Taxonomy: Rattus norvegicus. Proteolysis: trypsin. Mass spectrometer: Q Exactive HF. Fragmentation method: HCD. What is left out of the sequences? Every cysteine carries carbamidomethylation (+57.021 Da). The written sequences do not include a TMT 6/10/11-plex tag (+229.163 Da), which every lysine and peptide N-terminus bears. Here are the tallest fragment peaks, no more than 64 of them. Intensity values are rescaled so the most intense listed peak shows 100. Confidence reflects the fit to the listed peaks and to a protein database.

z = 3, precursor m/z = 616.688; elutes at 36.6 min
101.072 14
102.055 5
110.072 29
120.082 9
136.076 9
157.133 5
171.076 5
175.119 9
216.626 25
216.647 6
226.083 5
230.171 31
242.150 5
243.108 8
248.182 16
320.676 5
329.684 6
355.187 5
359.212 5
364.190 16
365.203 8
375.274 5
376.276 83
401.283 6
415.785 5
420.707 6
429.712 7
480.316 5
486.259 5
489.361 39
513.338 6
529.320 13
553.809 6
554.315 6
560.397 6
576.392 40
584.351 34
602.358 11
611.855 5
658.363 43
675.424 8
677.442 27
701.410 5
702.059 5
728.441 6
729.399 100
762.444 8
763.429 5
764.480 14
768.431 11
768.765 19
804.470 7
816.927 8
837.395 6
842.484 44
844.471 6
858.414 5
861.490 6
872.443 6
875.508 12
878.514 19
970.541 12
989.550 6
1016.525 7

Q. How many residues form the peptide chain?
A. The peptide has 13 residues.

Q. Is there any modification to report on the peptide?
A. None.

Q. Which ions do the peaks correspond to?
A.
m/z 376.276: y1+ +K
m/z 489.361: y2+ +I
m/z 576.392: y3+ +S
m/z 677.442: y4+ +T
m/z 764.480: y5+ +S
m/z 878.514: y6+ +N
m/z 359.212: b1+ +E
m/z 529.320: b3+ +AV
m/z 658.363: b4+ +E
m/z 729.399: b5+ +A
m/z 842.484: b6+ +I
m/z 970.541: b7+ +Q
m/z 861.490: y6-NH3+
m/z 989.550: y7-NH3+
m/z 242.150: int(IQ)
m/z 243.108: int(QN)
m/z 101.072: imm. Q
m/z 102.055: imm. E
m/z 230.171: cleaved tag

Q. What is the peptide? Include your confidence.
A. EAVEAIQNSTSIK [0.99]

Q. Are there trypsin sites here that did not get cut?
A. No.

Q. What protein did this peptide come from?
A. Cullin-4B (Cul4b, A6JMK5), residues 280 to 292.